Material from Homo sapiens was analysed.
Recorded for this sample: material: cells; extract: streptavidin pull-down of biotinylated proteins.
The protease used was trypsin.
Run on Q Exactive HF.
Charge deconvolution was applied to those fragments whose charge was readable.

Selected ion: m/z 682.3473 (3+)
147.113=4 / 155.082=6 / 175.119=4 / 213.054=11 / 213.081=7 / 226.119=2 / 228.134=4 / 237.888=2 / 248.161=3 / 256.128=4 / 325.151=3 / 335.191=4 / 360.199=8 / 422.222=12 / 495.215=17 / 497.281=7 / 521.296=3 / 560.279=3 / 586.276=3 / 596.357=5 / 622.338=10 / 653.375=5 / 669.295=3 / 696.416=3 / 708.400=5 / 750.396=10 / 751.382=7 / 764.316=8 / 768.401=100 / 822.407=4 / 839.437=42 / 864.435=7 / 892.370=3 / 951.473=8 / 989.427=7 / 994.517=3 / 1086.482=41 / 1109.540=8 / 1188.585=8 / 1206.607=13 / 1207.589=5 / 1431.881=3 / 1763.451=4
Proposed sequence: RPVSGVGDAPGTSNGATVSSTK, probability 99%
PTMs: none; Molecular formula: C83H141N27O33; Monoisotopic mass: 2044.0185 Da; Mass error: +0.8 ppm; Cleavages seen: 15 of 21; Protein match: Zinc finger protein 592 (ZNF592, Q92610); Position in protein: 1097-1118; Organism: Homo sapiens; Residues the ladder does not order: R1-G5, G11-T12, G15-A16
Annotated peaks:
147.113=4 = y1 / 155.082=6 = internal PG / 175.119=4 = unassigned / 213.054=11 = unassigned / 213.081=7 = unassigned / 226.119=2 = internal APG / 228.134=4 = unassigned / 237.888=2 = unassigned / 248.161=3 = y2 / 256.128=4 = internal PGT / 325.151=3 = unassigned / 335.191=4 = y3 / 360.199=8 = unassigned / 422.222=12 = y4 / 495.215=17 = unassigned / 497.281=7 = b5 / 521.296=3 = y5 / 560.279=3 = unassigned / 586.276=3 = unassigned / 596.357=5 = b6 / 622.338=10 = y6 / 653.375=5 = b7 / 669.295=3 = unassigned / 696.416=3 = unassigned / 708.400=5 = unassigned / 750.396=10 = y8 / 751.382=7 = b8-NH3 / 764.316=8 = unassigned / 768.401=100 = b8 / 822.407=4 = b9-NH3 / 839.437=42 = b9 / 864.435=7 = y9 / 892.370=3 = unassigned / 951.473=8 = y10 / 989.427=7 = unassigned / 994.517=3 = unassigned / 1086.482=41 = unassigned / 1109.540=8 = y12 / 1188.585=8 = y13-H2O / 1206.607=13 = y13 / 1207.589=5 = unassigned / 1431.881=3 = unassigned / 1763.451=4 = unassigned